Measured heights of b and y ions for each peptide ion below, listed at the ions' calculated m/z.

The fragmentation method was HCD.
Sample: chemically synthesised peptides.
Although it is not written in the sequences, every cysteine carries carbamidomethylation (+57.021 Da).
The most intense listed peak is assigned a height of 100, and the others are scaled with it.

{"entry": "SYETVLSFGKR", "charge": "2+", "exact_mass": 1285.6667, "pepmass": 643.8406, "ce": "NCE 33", "mz": [175.119,251.103,303.214,354.214,360.235,380.145,403.748,454.272,481.193,507.304,518.793,580.261,594.336,600.325,707.420,806.488,907.536,1036.579], "intensity": [16,56,2,4,9,18,3,7,15,15,12,3,64,6,100,42,64,55], "assignment": ["y1","b2","y2","y6^2","y3","b3","y7^2","y8^2","b4","y4","y9^2","b5","y5","y10^2","y6","y7","y8","y9"]}

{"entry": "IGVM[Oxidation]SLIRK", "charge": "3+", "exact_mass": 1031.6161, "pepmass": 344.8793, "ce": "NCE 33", "mz": [147.113,171.113,265.195,270.181,303.214,308.711,382.228,416.298,417.217,431.763,460.273,529.382,616.414,763.449], "intensity": [8,5,3,5,18,4,19,46,1,2,3,31,100,41], "assignment": ["y1","b2","y4^2","b3","y2","y5^2","y6^2","y3","b4","y7^2","y8^2","y4","y5","y6"]}

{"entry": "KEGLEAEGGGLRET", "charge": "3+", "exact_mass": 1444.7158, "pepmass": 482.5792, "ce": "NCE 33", "mz": [120.066,258.145,259.650,279.150,288.161,314.669,315.166,316.672,345.182,379.190,405.209,428.250,436.211,518.293,557.293,575.315,599.315,628.330,632.336,689.358,757.373,814.394,818.400,871.416,889.437,928.437], "intensity": [9,6,4,5,9,1,3,8,4,2,31,15,1,19,40,41,1,50,37,100,8,2,11,1,2,1], "assignment": ["y1","b2","y4^2","b5^2","y5^2","b6^2","b3","y6^2","y7^2","b7^2","y3","b4","b9^2","y4","b5","y5","b12^2","b6","y6","y7","b7","b8","y8","b9","y9","b10"]}

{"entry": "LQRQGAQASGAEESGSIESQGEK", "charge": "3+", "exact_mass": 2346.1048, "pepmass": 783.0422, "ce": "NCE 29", "mz": [147.113,242.150,333.177,391.717,398.251,427.236,461.235,470.752,499.262,534.781,548.267,599.302,654.368,663.823,677.310,707.339,779.366,790.394,853.464,877.426,934.448,940.496,997.517,1021.480,1053.488,1068.554,1150.522,1197.597,1279.565,1326.640,1350.602,1407.623,1494.655], "intensity": [8,7,23,12,9,9,8,11,19,25,41,39,19,20,45,9,7,24,36,33,91,28,20,100,8,32,56,20,35,8,7,15,9], "assignment": ["y1","b2","y3","b7^2","b3","b8^2","y4","b9^2","b10^2","b11^2","y5","b12^2","b6","b13^2","y6","b14^2","b16^2","y7","b8","y8","y9","b9","b10","y10","y21^2","b11","y11","b12","y12","b13","y13","y14","y15"]}

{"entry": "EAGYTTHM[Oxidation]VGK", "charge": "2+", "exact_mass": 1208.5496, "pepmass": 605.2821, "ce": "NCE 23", "mz": [147.113,201.087,204.134,258.108,303.203,395.200,421.172,450.238,476.731,505.242,522.219,540.761,688.345,760.326,789.392,907.361,952.456,1006.430,1009.477,1063.451], "intensity": [8,14,30,13,10,6,12,15,11,100,4,41,34,6,67,8,9,16,27,11], "assignment": ["y1","b2","y2","b3","y3","y7^2","b4","y4","y8^2","y9^2","b5","y10^2","y6","b7","y7","b8","y8","b9","y9","b10"]}

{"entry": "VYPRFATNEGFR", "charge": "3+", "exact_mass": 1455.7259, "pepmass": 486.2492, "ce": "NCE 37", "mz": [175.119,263.139,322.187,362.175,379.209,508.251,549.278,568.280,597.804,622.294,679.336,723.342,794.379,941.448], "intensity": [12,4,2,2,16,4,4,1,100,5,12,5,6,16], "assignment": ["y1","b2","y2","y6^2","y3","y4","y9^2","b10^2","y10^2","y5","y11^2","y6","y7","y8"]}

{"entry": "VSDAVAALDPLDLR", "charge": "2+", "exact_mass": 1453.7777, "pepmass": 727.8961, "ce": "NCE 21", "mz": [175.119,187.108,288.203,302.135,373.172,403.230,472.240,541.814,543.277,613.367,614.314,727.398,728.394,841.478,912.515,983.552,1082.620,1153.658,1167.589,1268.684], "intensity": [3,3,8,8,49,3,45,1,24,37,23,27,100,35,39,68,11,2,1,2], "assignment": ["y1","b2","y2","b3","b4","y3","b5","y10^2","b6","y5","b7","b8","y6","y7","y8","y9","y10","y11","b12","y12"]}